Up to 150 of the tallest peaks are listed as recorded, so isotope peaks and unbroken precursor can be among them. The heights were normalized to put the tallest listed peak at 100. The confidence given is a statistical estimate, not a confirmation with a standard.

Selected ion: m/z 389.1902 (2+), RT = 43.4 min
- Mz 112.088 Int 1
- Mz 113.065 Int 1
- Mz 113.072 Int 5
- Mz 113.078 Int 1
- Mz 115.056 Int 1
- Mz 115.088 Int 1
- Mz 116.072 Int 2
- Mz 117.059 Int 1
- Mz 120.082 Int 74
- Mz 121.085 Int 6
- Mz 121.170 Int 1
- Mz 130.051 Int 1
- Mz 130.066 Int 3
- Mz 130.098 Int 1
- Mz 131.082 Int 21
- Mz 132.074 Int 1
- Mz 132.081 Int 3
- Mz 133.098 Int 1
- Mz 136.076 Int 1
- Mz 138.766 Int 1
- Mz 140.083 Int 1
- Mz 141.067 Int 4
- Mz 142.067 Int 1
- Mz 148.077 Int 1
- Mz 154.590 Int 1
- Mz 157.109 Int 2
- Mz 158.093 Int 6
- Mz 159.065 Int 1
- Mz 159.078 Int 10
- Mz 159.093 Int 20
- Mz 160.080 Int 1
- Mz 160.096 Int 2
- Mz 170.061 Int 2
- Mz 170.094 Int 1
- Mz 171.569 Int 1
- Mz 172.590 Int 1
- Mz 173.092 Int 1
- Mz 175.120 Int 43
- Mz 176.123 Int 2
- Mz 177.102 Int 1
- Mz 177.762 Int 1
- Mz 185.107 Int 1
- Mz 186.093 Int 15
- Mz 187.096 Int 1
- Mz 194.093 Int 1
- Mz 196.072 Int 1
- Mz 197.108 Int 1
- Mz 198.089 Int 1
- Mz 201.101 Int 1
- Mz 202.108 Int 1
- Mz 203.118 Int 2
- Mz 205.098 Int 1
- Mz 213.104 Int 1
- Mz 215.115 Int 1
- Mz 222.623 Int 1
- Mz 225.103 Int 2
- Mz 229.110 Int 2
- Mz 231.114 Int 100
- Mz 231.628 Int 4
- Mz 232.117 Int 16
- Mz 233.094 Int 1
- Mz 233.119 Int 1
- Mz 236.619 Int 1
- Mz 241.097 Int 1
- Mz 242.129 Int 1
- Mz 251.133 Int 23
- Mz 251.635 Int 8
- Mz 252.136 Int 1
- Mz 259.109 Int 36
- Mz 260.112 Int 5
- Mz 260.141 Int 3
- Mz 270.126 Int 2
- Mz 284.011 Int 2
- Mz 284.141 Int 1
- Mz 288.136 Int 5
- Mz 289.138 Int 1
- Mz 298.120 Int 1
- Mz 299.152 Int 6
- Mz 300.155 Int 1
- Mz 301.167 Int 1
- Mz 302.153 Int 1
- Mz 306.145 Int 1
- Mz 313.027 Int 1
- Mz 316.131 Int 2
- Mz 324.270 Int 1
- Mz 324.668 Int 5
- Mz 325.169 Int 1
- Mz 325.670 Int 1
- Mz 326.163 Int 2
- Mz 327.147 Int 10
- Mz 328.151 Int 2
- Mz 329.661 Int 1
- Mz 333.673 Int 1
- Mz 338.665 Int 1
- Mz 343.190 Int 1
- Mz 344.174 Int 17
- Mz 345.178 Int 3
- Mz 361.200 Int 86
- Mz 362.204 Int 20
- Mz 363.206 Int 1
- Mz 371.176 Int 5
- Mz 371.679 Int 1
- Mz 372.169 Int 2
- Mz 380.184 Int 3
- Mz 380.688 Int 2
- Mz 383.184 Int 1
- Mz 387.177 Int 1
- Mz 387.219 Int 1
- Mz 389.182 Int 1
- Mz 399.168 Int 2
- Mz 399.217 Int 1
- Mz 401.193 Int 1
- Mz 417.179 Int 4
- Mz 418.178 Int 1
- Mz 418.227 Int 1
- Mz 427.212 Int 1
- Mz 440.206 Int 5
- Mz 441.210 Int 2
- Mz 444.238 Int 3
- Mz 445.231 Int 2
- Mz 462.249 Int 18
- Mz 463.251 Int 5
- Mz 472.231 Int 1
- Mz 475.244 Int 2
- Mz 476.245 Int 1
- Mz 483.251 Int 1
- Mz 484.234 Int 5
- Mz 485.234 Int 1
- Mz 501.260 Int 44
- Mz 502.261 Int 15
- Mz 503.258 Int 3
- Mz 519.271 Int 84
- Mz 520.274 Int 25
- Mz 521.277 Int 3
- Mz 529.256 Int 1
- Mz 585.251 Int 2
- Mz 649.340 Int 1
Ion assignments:
175.120,y1 +R
361.200,y2 +W
462.249,y3 +T
519.271,y4 +G
260.141,y4^2
333.673,y5^2 +F
259.109,b2 +(pyro)-QF
316.131,b3 +G
417.179,b4 +T
157.109,y1-18
158.093,y1-17
343.190,y2-18
344.174,y2-17
444.238,y3-18
501.260,y4-18
251.133,y4-18^2
324.668,y5-18^2
241.097,b2-18
298.120,b3-18
399.168,b4-18
585.251,b5-18
231.114,a2
288.136,a3
389.182,a4
380.184,parent-18^2
131.082,int. GT-28
141.067,int. GT-18
159.078,int. GT
177.102,int. FG-28
205.098,int. FG
306.145,int. FGT
112.088,R-17 immonium
120.082,F immonium
159.093,W immonium
121.085,F immonium 13C
160.080,int. GT 13C
160.096,W immonium 13C
176.123,y1 13C
232.117,a2 13C
233.119,a2 13C2
251.635,y4-18^2 13C
252.136,y4-18^2 13C2
260.112,b2 13C
289.138,a3 13C
325.169,y5-18^2 13C
325.670,y5-18^2 13C2
345.178,y2-17 13C
362.204,y2 13C
363.206,y2 13C2
380.688,parent-18^2 13C
418.178,b4 13C
463.251,y3 13C
502.261,y4-18 13C
520.274,y4 13C
521.277,y4 13C2
Peptide candidates:
1. (pyro)-QFGTWR: 90%
Chemical formula: C37H48N10O9 | Calculated monoisotopic mass: 776.3606 Da | Precursor error: +6.8 ppm | Intensity explained: 86% | Bond coverage: 5 of 5 | Species: Homo sapiens | Observed mass: 776.366 Da | Stretches of unproven order: none

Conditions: Organism(s): Homo sapiens. Protein digestion was performed with trypsin. Fragmentation by HCD.